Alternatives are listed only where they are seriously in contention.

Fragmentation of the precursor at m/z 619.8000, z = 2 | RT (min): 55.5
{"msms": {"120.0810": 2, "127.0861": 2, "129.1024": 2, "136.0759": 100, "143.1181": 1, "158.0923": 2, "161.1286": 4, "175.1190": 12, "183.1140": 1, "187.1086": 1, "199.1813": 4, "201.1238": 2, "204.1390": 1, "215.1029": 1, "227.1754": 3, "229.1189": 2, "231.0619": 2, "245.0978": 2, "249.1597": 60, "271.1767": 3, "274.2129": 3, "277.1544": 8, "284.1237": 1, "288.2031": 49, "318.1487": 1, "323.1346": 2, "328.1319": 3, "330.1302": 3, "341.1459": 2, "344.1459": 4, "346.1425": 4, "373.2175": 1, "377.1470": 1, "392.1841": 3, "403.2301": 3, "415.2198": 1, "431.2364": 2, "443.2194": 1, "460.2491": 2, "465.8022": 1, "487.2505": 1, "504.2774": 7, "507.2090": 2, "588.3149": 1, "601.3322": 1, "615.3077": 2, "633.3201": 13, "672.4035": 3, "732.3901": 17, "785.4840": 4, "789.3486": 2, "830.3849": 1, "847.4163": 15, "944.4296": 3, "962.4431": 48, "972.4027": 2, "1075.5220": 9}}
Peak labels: 175.1190 [y1], 288.2031 [y2], 403.2301 [y3], 504.2774 [y4], 633.3201 [y5], 732.3901 [y6], 847.4163 [y7], 962.4431 [y8], 1075.5220 [y9], 277.1544 [b2], 392.1841 [b3], 507.2090 [b4], 158.0923 [y1-NH3], 271.1767 [y2-NH3], 487.2505 [y4-NH3], 615.3077 [y5-H2O], 830.3849 [y7-NH3], 944.4296 [y8-H2O], 249.1597 [a2], 187.1086 [internal DV-CO], 201.1238 [internal LD-CO], 215.1029 [internal DV], 229.1189 [internal LD], 231.0619 [internal DD], 330.1302 [internal DDV], 344.1459 [internal LDD], 136.0759 [imm. Y]
Putative peptide: YLDDVETDLR (99%)
Molecular formula: C53H83N13O21 | Calculated monoisotopic mass: 1237.5826 Da | Mass error: +2.3 ppm | Source protein: leucine--tRNA ligase (PTSG_10153, F2UQG4) | Protein positions: 830-839 | Precursor neutral mass: 1237.585 Da | Order not fixed by the main ion series: none

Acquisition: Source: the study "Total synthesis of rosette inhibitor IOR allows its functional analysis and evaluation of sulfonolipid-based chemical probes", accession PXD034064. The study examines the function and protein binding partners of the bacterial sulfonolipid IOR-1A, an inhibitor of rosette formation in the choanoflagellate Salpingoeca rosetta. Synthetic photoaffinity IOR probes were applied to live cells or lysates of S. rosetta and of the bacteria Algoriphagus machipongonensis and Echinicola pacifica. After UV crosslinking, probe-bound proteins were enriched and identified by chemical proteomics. Protein digestion was performed with trypsin.